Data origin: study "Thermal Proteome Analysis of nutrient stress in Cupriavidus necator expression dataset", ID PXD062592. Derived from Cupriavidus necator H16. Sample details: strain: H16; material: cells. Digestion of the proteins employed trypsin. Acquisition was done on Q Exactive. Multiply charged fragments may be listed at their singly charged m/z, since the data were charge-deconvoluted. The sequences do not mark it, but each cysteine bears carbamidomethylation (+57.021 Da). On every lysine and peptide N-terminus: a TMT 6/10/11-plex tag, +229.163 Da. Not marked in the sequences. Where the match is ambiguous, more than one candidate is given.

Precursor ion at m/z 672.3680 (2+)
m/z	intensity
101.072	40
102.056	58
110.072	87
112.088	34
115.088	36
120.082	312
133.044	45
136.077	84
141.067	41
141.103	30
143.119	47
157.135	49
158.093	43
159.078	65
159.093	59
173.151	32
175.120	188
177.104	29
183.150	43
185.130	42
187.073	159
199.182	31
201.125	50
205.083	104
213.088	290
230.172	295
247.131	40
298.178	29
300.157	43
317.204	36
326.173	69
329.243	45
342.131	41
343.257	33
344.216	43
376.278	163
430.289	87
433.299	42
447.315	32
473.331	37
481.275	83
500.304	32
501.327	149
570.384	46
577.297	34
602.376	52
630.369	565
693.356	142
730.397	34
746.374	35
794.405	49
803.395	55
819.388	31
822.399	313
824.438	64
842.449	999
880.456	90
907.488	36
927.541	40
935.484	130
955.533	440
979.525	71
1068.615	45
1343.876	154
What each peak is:
102.056	imm(E)
187.073	y2-H2O
205.083	y2
230.172	whole tag
300.157	int LAD
317.204	b1
326.173	int PDL
342.131	int EPD
430.289	b2
473.331	a3
501.327	b3
602.376	a4
630.369	b4
824.438	b6-H2O
842.449	b6
927.541	a7
955.533	b7
1068.615	b8
Putative peptide: SLAEPDLLADA (99%)
PTMs: only the fixed ones
Elemental formula: C56[13C]4H99N12[15N]O21
Monoisotopic mass: 1342.7183 Da
Backbone bonds with an ion: 8 of 10
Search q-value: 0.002
Specificity: one end was not made by the enzyme